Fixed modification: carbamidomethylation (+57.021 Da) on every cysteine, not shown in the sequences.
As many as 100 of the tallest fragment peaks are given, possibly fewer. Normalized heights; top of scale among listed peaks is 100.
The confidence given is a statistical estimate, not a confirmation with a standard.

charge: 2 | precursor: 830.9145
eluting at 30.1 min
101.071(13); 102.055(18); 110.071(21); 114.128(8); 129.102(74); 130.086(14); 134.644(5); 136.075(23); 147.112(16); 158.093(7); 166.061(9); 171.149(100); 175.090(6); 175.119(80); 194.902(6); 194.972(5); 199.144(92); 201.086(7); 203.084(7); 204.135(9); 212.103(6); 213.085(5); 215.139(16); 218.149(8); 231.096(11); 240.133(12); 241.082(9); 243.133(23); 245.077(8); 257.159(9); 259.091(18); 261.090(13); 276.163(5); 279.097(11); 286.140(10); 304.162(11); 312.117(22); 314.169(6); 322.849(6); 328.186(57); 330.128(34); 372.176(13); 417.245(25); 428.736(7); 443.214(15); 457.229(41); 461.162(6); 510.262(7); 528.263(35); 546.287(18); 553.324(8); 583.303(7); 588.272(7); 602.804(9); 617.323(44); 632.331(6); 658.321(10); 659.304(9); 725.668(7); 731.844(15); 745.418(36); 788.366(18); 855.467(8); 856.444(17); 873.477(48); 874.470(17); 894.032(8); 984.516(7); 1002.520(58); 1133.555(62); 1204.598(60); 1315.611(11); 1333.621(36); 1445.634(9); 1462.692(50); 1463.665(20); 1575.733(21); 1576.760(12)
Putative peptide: unidentified
Measured neutral mass: 1659.814 Da

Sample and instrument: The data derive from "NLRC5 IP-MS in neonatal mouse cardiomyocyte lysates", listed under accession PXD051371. Origin (species): Mus musculus. Neonatal mouse cardiomyocyte lysates were immunoprecipitated with an anti-NLRC5 antibody or control IgG to identify NLRC5-interacting proteins. Runs appear to come from two cell conditions, likely a negative control and NLRC5 overexpression. Protein cleavage by trypsin. Acquired on Q Exactive HF with HCD.